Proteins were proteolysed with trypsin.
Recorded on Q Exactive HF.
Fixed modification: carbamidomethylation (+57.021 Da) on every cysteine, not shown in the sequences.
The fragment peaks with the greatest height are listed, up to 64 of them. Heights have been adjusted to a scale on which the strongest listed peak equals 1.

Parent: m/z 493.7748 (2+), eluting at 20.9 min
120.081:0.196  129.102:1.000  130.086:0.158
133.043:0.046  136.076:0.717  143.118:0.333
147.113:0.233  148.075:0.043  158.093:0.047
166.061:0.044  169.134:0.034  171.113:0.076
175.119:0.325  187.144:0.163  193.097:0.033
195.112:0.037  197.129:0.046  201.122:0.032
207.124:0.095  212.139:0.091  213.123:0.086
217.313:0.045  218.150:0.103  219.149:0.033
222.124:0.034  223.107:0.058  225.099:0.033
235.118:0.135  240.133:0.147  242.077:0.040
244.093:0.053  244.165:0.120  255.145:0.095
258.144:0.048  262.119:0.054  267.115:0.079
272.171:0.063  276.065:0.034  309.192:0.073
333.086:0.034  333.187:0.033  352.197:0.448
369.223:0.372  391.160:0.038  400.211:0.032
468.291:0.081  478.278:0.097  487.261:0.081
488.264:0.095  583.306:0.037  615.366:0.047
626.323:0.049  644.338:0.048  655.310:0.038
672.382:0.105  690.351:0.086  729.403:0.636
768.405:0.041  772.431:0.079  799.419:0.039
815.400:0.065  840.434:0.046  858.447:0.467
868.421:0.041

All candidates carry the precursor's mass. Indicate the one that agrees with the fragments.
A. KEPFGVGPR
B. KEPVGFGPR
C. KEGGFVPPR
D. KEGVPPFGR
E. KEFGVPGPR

Answer: C, KEGGFVPPR.

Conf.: 99%
Matched peaks: 175.119 [y1], 272.171 [y2], 369.223 [y3], 468.291 [y4], 615.366 [y5], 672.382 [y6], 729.403 [y7], 858.447 [y8], 258.144 [b2], 158.093 [y1-NH3], 255.145 [y2-NH3], 352.197 [y3-NH3], 840.434 [y8-H2O], 240.133 [b2-H2O], 244.093 [int(EGG)], 262.119 [int(GGF)], 391.160 [int(EGGF)], 120.081 [imm. F]